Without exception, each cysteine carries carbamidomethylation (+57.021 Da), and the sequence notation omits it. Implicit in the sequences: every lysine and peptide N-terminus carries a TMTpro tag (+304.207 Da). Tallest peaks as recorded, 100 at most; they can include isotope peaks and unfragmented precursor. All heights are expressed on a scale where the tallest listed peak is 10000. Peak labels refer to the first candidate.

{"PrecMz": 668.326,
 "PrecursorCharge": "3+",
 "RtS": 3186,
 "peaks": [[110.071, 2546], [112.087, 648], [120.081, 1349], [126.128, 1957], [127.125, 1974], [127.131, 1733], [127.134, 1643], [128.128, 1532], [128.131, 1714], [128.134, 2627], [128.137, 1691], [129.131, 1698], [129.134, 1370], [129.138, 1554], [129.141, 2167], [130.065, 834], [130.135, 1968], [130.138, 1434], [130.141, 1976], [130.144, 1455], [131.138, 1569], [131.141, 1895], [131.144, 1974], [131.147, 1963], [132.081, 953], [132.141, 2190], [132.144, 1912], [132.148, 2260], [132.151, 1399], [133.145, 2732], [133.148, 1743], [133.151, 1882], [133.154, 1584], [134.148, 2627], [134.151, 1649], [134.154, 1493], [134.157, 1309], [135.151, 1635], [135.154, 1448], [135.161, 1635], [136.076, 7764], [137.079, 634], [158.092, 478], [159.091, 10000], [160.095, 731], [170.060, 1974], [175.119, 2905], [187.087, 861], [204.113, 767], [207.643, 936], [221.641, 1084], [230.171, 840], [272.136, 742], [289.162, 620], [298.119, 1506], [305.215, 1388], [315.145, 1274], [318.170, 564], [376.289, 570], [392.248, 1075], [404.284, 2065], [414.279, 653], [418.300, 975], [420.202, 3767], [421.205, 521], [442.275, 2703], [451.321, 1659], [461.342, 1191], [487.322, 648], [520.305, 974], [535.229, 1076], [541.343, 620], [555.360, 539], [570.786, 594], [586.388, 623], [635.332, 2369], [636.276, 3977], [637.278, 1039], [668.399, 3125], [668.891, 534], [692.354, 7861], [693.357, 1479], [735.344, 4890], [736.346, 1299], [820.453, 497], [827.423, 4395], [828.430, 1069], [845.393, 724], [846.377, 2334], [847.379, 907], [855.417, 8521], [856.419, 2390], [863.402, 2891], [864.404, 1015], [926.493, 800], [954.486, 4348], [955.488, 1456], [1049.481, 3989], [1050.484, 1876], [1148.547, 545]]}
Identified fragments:
- y1, 175.119
- y2, 289.162
- y3, 420.202
- y4, 535.229
- y5, 636.276
- y6, 735.344
- y7, 863.402
- y8, 1049.481
- y9, 1148.547
- b1, 392.248
- b2, 520.305
- b3, 635.332
- b4, 692.354
- b5, 855.417
- b6, 954.486
- y1-NH3, 158.092
- y2-NH3, 272.136
- y7-H2O, 845.393
- y7-NH3, 846.377
- a5, 827.423
- a6, 926.493
- internal WQ, 315.145
- Imm-R-NH3, 112.087
- Imm-Y, 136.076
- Imm-W, 159.091
- intact tag, 305.215
- reporter, 126.128
- reporter, 127.125
- reporter, 127.131
- reporter, 127.134
- reporter, 128.128
- reporter, 128.131
- reporter, 128.134
- reporter, 128.137
- reporter, 129.131
- reporter, 129.134
- reporter, 129.138
- reporter, 129.141
- reporter, 130.135
- reporter, 130.138
- reporter, 130.141
- reporter, 130.144
- reporter, 131.138
- reporter, 131.141
- reporter, 131.144
- reporter, 131.147
- reporter, 132.141
- reporter, 132.144
- reporter, 132.148
- reporter, 132.151
- reporter, 133.145
- reporter, 133.148
- reporter, 133.151
- reporter, 133.154
- reporter, 134.148
- reporter, 134.151
- reporter, 134.154
- reporter, 134.157
- reporter, 135.151
- reporter, 135.154
- reporter, 135.161
- Imm-Y M+1, 137.079
- Imm-W M+1, 160.095
- y3 M+1, 421.205
- y5 M+1, 637.278
- b4 M+1, 693.357
- y6 M+1, 736.346
- a5 M+1, 828.430
- y7-NH3 M+1, 847.379
- b5 M+1, 856.419
- y7 M+1, 864.404
- b6 M+1, 955.488
- y8 M+1, 1050.484
Matches:
1. SQDGYVWQVTDMNR (secure, 99%)
Modified residues: only the fixed ones; Elemental formula: C80[13C]7H132N22[15N]2O28S; Monoisotopic mass: 2001.9539 Da; Share of listed intensity explained: 84%; Protein: RNA-binding protein RO60 (RO60, P10155); Position in protein: 19-32; Organism: Homo sapiens; Specificity: one end was not made by the enzyme; Stretches of unproven order: none

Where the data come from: The sample is from Homo sapiens. Recorded for this sample: material: cells. Protein cleavage by trypsin. The peptide ions were fragmented by HCD.